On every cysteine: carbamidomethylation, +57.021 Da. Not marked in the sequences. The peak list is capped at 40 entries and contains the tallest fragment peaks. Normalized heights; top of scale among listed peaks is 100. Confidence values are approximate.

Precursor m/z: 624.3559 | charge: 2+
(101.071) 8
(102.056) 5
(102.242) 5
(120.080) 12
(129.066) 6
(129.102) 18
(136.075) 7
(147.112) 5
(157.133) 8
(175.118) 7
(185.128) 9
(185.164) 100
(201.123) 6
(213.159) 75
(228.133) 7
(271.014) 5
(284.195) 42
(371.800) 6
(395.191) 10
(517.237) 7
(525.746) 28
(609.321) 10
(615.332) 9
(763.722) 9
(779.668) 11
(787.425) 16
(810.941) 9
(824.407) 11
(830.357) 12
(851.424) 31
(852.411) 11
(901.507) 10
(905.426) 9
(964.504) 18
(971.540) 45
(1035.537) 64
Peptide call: IVAINQTLTM(+15.99)K
Confidence: 99%
Lower-ranked matches: none found
PTMs: oxidation on M10 | Error: +1.4 ppm | Intensity explained: 72% | Cleavages seen: 6 of 10 | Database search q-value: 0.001 | Protein match: Uncharacterized protein (GSPATT00038472001, A0CHV3) | Taxon: Paramecium tetraurelia | Order not fixed by the main ion series: I1-V2, N5-Q6, T7-L8, T9-M10
Peak labels:
Imm-Q: 101.071
y1-H2O: 129.102
y1: 147.112
internal AI-CO: 157.133
internal AI: 185.128
a2: 185.164
b2: 213.159
internal IN: 228.133
b3: 284.195
y3: 395.191
y5: 609.321
y7-CH4SO: 787.425
y7: 851.424
y8: 964.504
y9-CH4SO: 971.540
y9: 1035.537

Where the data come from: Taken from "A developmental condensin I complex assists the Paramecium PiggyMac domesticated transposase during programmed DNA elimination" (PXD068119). Sample organism: Paramecium tetraurelia. Cleavage enzyme: trypsin. Analysis was carried out on timsTOF Pro 2.